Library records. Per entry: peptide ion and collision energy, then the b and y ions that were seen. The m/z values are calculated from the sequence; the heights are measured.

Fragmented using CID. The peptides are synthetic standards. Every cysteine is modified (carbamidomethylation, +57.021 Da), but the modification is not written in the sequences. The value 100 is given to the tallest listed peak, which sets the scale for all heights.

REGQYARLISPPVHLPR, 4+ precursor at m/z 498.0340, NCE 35
734.41 : 100 = b13++
587.82 : 73 = b10++
522.31 : 54 = y4
261.66 : 30 = y4++
385.26 : 29 = y3
408.25 : 13 = y7++
272.17 : 13 = y2
272.50 : 13 = y7+++
621.38 : 13 = y5
718.44 : 9 = y6
544.30 : 9 = b9++
392.22 : 5 = b10+++
175.12 : 4 = y1
424.57 : 4 = b11+++
431.22 : 3 = b7++
487.76 : 3 = b8++
634.29 : 2 = b5
359.72 : 2 = y6++
605.67 : 2 = b16+++
451.76 : 2 = y8++
471.23 : 2 = b4
802.94 : 2 = b14++
564.85 : 2 = y10++
684.87 : 2 = b12++
636.35 : 2 = b11++
611.68 : 2 = y16+++
456.92 : 1 = b12+++
452.61 : 1 = y12+++
568.66 : 1 = y15+++
815.49 : 1 = y7
363.21 : 1 = b9+++
353.17 : 1 = b6++
705.33 : 1 = b6
902.52 : 1 = y8
236.12 : 1 = b4++
286.15 : 1 = b2
852.49 : 1 = y15++
549.65 : 1 = y14+++
759.95 : 1 = y13++
317.65 : 1 = b5++
325.51 : 1 = b8+++
508.31 : 1 = y9++
311.20 : 1 = y5++
859.48 : 1 = b15++
489.94 : 1 = b13+++
376.90 : 1 = y10+++
343.17 : 1 = b3
642.90 : 1 = y11++
678.42 : 1 = y12++
917.01 : 1 = y16++
1015.60 : 1 = y9
193.13 : 1 = y3++
506.97 : 1 = y13+++
428.93 : 1 = y11+++
908.00 : 1 = b16++
339.21 : 1 = y9+++
974.52 : 1 = b8
1087.60 : 1 = b9
240.15 : 1 = y6+++

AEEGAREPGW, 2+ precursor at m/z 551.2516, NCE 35
743.33 : 100 = b7
359.17 : 83 = y3
772.37 : 60 = y7
451.21 : 57 = y8++
901.42 : 55 = y8
644.32 : 33 = y5
201.09 : 32 = b2
897.41 : 24 = b9
614.29 : 18 = b6
205.10 : 16 = y1
715.35 : 14 = y6
330.13 : 12 = b3
262.12 : 12 = y2
488.21 : 10 = y4
458.19 : 9 = b5
515.73 : 5 = y9++
449.21 : 4 = b9++
840.38 : 3 = b8
387.15 : 3 = b4
420.70 : 3 = b8++
358.18 : 1 = y6++
372.17 : 1 = b7++
1030.46 : 1 = y9

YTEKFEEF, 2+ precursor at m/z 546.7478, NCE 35
927.41 : 100 = b7
828.38 : 81 = y6
464.21 : 46 = b7++
798.37 : 36 = b6
265.12 : 36 = b2
166.09 : 26 = y1
929.43 : 15 = y7
699.33 : 12 = y5
414.69 : 10 = y6++
295.13 : 8 = y2
522.26 : 8 = b4
571.24 : 7 = y4
669.32 : 6 = b5
424.17 : 5 = y3
465.22 : 3 = y7++
394.16 : 3 = b3
335.17 : 1 = b5++
350.17 : 1 = y5++

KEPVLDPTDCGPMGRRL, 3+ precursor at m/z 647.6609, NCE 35
842.42 : 100 = y15++
630.30 : 68 = y11++
906.94 : 23 = y16++
744.36 : 11 = y13++
473.74 : 11 = y8++
682.38 : 9 = b6
687.82 : 8 = y12++
946.47 : 4 = y8
793.89 : 4 = y14++
567.35 : 3 = b5
995.50 : 3 = b9
258.14 : 2 = b2
786.44 : 1 = y7
606.78 : 1 = b11++
905.44 : 1 = b16++
454.27 : 1 = b4
444.30 : 1 = y3
498.26 : 1 = b9++
531.25 : 1 = y9++
355.20 : 1 = b3
578.27 : 1 = b10++
501.33 : 1 = y4
827.39 : 1 = b15++
1259.60 : 1 = y11
288.20 : 1 = y2
749.34 : 1 = b14++
390.22 : 1 = b7++
880.48 : 1 = b8
655.31 : 1 = b12++
779.43 : 1 = b7
1162.55 : 1 = y10
729.42 : 1 = y6
284.18 : 1 = b5++
1061.50 : 1 = y9
365.21 : 1 = y6++
251.17 : 1 = y4++
1212.56 : 1 = b11
1155.54 : 1 = b10
1440.65 : 1 = b13

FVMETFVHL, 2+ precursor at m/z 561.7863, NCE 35
876.43 : 100 = y7
247.14 : 29 = b2
496.24 : 28 = b8++
438.72 : 25 = y7++
745.39 : 20 = y6
616.35 : 18 = y5
515.30 : 11 = y4
507.23 : 10 = b4
378.18 : 7 = b3
368.23 : 6 = y3
608.27 : 5 = b5
488.25 : 5 = y8++
991.47 : 4 = b8
755.34 : 4 = b6
269.16 : 3 = y2
854.41 : 3 = b7
975.50 : 2 = y8
373.20 : 1 = y6++
258.15 : 1 = y4++
308.68 : 1 = y5++

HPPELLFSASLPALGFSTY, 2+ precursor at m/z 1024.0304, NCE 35
855.42 : 100 = y8
1192.64 : 92 = b11
1473.76 : 26 = y14
1473.81 : 26 = b14
1360.68 : 23 = y13
1360.73 : 23 = b13
839.45 : 19 = b16++
687.33 : 18 = y6
687.38 : 18 = b6
992.52 : 16 = b9
933.49 : 13 = b18++
968.51 : 13 = y9
834.45 : 12 = b7
1079.55 : 12 = b10
882.97 : 9 = b17++
1055.54 : 9 = y10
1213.61 : 7 = y12
574.25 : 7 = y5
574.30 : 7 = b5
1677.90 : 6 = b16
921.48 : 6 = b8
1530.83 : 5 = b15
1126.58 : 4 = y11
737.41 : 3 = b14++
765.92 : 2 = b15++
758.37 : 2 = y7
1289.69 : 2 = b12
517.23 : 1 = y4
370.16 : 1 = y3
680.87 : 1 = b13++
461.21 : 1 = b4
1764.93 : 1 = b17
1586.85 : 1 = y15
540.28 : 1 = b10++
1812.94 : 1 = y17
645.35 : 1 = b12++
596.82 : 1 = b11++
332.17 : 1 = b3

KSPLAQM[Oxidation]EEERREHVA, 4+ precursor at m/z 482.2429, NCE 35
579.95 : 100 = b14+++
580.27 : 100 = b10++
651.30 : 40 = y10++
750.85 : 24 = y12++
715.33 : 23 = y11++
577.78 : 18 = y9++
612.97 : 18 = b15+++
256.48 : 13 = y6+++
426.27 : 12 = b4
497.31 : 10 = b5
807.39 : 10 = y13++
448.74 : 8 = y7++
500.90 : 8 = y12+++
513.26 : 7 = y8++
434.53 : 6 = y10+++
538.59 : 5 = y13+++
658.32 : 5 = b11++
384.22 : 5 = y6++
299.49 : 5 = y7+++
313.19 : 4 = b3
189.12 : 4 = y2
451.23 : 4 = b8++
625.37 : 3 = b6
386.70 : 3 = b7++
216.13 : 3 = b2
249.16 : 2 = b5++
439.22 : 2 = b11+++
515.75 : 2 = b9++
534.26 : 2 = b13+++
342.51 : 1 = y8+++
385.52 : 1 = y9+++
1159.53 : 1 = b10
326.18 : 1 = y3
611.33 : 1 = y5
157.10 : 1 = b3++
306.17 : 1 = y5++
767.43 : 1 = y6
800.89 : 1 = b13++
855.92 : 1 = y14++
213.64 : 1 = b4++
869.42 : 1 = b14++
772.40 : 1 = b7
901.44 : 1 = b8
228.12 : 1 = y4++
477.22 : 1 = y11+++
1030.49 : 1 = b9
896.47 : 1 = y7
163.59 : 1 = y3++
899.43 : 1 = y15++
1154.55 : 1 = y9

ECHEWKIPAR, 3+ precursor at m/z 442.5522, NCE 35
343.21 : 100 = y3
385.74 : 95 = y6++
576.27 : 68 = b9++
456.29 : 28 = y4
518.79 : 25 = y8++
556.18 : 13 = b4
427.14 : 11 = b3
492.22 : 9 = b7++
228.65 : 8 = y4++
450.26 : 7 = y7++
172.11 : 6 = y3++
598.80 : 6 = y9++
175.12 : 6 = y1
435.68 : 4 = b6++
292.70 : 3 = y5++
246.16 : 3 = y2
584.39 : 2 = y5
290.08 : 2 = b2
742.26 : 2 = b5
540.75 : 2 = b8++
371.63 : 2 = b5++
870.36 : 1 = b6
770.47 : 1 = y6
214.07 : 1 = b3++
983.44 : 1 = b7
899.51 : 1 = y7
1036.57 : 1 = y8
1080.49 : 1 = b8

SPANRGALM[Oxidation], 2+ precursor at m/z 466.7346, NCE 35
767.42 : 100 = b8
423.22 : 77 = y8++
654.33 : 57 = b7
166.05 : 56 = y1
279.14 : 45 = y2
748.38 : 40 = y7
677.34 : 29 = y6
374.69 : 26 = y7++
185.09 : 15 = b2
526.27 : 15 = b5
370.17 : 12 = b4
384.21 : 12 = b8++
583.29 : 11 = b6
407.20 : 11 = y4
256.13 : 11 = b3
563.30 : 9 = y5
350.17 : 4 = y3
327.67 : 2 = b7++
845.43 : 1 = y8
282.15 : 1 = y5++
292.15 : 1 = b6++
339.17 : 1 = y6++

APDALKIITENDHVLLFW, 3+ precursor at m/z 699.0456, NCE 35
872.49 : 100 = b16++
352.17 : 25 = y2
815.94 : 21 = b15++
205.10 : 8 = y1
964.02 : 4 = y16++
465.25 : 3 = y7++
465.25 : 3 = y3
759.40 : 3 = b14++
586.79 : 3 = y9++
822.51 : 2 = b8
709.87 : 2 = b13++
923.56 : 2 = b9
906.51 : 1 = y15++
814.45 : 1 = y13++
814.46 : 1 = y6
468.25 : 1 = b5
578.33 : 1 = y4
596.34 : 1 = b6
637.31 : 1 = y10++
583.82 : 1 = b11++
284.12 : 1 = b3
1043.53 : 1 = y8
677.40 : 1 = y5
1052.60 : 1 = b10
929.49 : 1 = y7
355.16 : 1 = b4
355.22 : 1 = b7++
526.80 : 1 = b10++
1012.55 : 1 = y17++
1172.57 : 1 = y9
462.28 : 1 = b9++
1281.67 : 1 = b12
1273.62 : 1 = y10
1166.64 : 1 = b11
641.34 : 1 = b12++
522.27 : 1 = y8++
750.40 : 1 = y12++
1418.73 : 1 = b13
870.99 : 1 = y14++
407.73 : 1 = y6++
1499.79 : 1 = y12
1386.71 : 1 = y11